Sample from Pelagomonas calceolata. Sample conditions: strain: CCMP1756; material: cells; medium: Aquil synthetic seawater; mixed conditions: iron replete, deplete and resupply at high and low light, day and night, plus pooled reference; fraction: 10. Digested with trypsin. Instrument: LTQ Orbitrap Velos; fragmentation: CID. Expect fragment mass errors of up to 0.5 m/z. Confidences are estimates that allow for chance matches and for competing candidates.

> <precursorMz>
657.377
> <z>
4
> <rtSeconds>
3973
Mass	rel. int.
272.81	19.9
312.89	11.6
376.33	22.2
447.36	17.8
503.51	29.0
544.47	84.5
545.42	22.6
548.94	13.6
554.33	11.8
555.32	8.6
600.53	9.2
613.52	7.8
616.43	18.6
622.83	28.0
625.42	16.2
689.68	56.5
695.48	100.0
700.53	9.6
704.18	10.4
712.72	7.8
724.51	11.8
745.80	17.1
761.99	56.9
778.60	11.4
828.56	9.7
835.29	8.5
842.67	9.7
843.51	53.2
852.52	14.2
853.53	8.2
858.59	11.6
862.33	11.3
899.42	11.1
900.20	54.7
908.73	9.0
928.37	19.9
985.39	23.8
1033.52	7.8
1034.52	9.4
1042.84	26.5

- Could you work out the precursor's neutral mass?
  2625.479 Da; that is (m/z − 1.00728) times 4.

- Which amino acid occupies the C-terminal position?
  Residue: lysine (K).

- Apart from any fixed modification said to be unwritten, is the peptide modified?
  Yep: a TMT 6/10/11-plex tag on the N-terminus, a TMT 6/10/11-plex tag on K4 and a TMT 6/10/11-plex tag on K17.

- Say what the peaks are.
  376.33  y1 +K(tmt)
447.36  y2 +A
544.47  y3 +P
272.81  y3(2+)
548.94  b6(2+)
704.18  b8(2+) +FY
899.42  b11(2+) +DYI
928.37  b12(2+) +G
985.39  b13(2+) +N
613.52  b7-H2O(2+)
545.42  y3+i

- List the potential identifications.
  (tmt)-IPDK(tmt)LAFYDYIGNNPAK(tmt), 99%